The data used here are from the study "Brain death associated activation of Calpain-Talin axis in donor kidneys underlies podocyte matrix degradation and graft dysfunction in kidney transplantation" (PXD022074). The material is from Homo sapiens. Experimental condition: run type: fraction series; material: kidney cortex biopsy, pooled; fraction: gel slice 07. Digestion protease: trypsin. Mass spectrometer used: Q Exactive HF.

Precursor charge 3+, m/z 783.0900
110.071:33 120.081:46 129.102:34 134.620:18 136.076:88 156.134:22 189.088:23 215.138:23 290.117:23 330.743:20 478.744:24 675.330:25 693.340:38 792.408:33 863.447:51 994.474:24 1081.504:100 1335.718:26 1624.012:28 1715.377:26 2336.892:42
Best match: ARKELLELEALSMAVESTGTAK
Posterior probability: 60%
Labelled peaks: y1-H2O = 129.10; internal SMA = 290.12; y7-H2O = 675.33; y7 = 693.34; y8 = 792.41; y9 = 863.45; y10 = 994.47; y11 = 1081.50